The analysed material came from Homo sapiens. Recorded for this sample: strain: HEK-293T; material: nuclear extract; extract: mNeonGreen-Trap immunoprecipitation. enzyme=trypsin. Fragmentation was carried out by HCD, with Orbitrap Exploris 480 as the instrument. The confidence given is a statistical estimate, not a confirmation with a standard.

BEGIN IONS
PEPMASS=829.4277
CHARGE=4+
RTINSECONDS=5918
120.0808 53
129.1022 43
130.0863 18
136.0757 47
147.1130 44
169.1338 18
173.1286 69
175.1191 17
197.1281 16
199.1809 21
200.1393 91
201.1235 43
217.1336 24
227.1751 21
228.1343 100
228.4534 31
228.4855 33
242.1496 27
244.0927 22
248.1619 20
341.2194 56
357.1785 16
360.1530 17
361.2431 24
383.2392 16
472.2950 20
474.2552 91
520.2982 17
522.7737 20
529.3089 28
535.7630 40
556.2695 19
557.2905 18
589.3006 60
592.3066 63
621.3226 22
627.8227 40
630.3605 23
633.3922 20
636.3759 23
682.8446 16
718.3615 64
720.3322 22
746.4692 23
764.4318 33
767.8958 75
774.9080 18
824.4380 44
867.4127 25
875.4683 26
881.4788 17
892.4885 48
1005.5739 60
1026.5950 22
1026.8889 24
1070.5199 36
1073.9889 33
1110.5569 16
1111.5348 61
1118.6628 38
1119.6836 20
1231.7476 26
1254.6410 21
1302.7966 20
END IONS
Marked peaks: y1 +K = 147.1130 | y5 = 589.3006 | y7 +FM = 867.4127 | y9 +PF = 1111.5348 | y9^2 = 556.2695 | b12^2 = 682.8446 | b13^2 +A = 718.3615 | b14^2 +V = 767.8958 | b15^2 +L = 824.4380 | y1-18 = 129.1022 | y1-17 = 130.0863 | internal DPF = 360.1530 | Imm-F = 120.0808
Likeliest peptide: NHELSGLNKEELAVLLLQSDPFFMPEICK
ID confidence: 0.90
Modified residues: none
Monoisotopic mass: 3313.6727 Da
Error: +2.7 ppm
Matched intensity: 25%
Bond coverage: 8 of 28
Protein match: Zinc finger CCCH-type antiviral protein 1 (ZC3HAV1, Q7Z2W4)
Location: 123-151
Precursor neutral mass: 3313.682 Da
Residues whose order the peaks leave open: N1-L12, L16-D20, P21-F22, F23-M24, P25-C28